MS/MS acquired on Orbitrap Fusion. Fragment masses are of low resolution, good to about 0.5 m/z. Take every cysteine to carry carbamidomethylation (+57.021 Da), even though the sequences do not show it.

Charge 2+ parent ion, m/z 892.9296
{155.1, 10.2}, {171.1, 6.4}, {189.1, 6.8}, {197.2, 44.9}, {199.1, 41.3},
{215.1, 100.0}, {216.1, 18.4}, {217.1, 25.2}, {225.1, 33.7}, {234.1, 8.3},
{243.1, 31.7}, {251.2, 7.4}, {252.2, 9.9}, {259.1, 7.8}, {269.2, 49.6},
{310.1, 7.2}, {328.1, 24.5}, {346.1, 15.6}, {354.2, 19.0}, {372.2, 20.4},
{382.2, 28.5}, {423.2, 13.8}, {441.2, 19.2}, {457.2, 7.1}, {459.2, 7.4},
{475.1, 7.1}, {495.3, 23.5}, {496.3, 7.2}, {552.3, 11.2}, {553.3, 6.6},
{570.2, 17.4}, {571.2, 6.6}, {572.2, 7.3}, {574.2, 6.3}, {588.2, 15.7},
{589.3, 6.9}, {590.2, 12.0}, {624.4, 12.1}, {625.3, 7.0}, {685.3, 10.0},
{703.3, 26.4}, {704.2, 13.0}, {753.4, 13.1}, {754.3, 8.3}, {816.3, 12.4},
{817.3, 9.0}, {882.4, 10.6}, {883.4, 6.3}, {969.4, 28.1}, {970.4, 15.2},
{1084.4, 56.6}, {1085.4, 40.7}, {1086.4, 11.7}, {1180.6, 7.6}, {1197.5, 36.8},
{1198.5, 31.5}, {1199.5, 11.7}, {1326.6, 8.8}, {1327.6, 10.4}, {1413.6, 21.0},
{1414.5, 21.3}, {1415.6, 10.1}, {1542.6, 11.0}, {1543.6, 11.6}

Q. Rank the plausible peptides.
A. EIESEIDSEEELINK[+8.0142]
Chance of being right: 99%

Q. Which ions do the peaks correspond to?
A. 155.1 (y1); 215.1 (a2); 225.1 (b2-H2O); 243.1 (b2); 251.2 (y2-H2O); 252.2 (y2-NH3); 269.2 (y2); 354.2 (b3-H2O); 372.2 (b3); 382.2 (y3); 441.2 (b4-H2O); 459.2 (b4); 495.3 (y4); 496.3 (y4 isotope); 570.2 (b5-H2O); 588.2 (b5); 589.3 (b5 isotope); 590.2 (y10-H2O²⁺); 624.4 (y5); 753.4 (y6); 754.3 (y6 isotope); 816.3 (b7); 882.4 (y7); 883.4 (y7 isotope); 969.4 (y8); 970.4 (y8 isotope); 1084.4 (y9); 1085.4 (y9 isotope); 1180.6 (y10-NH3); 1197.5 (y10); 1198.5 (y10 isotope); 1326.6 (y11); 1413.6 (y12); 1414.5 (y12 isotope); 1542.6 (y13); 1543.6 (y13 isotope)

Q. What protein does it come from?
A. DNA replication licensing factor MCM6 (MCM6, Q14566), residues 755 to 769.

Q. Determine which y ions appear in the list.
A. y1, y2, y3, y4, y5, y6, y7, y8, y9, y10, y11, y12 and y13.

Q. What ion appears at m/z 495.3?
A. Assignment for m/z 495.3: y4, i.e. the last 4 residues (LINK), charge 1+.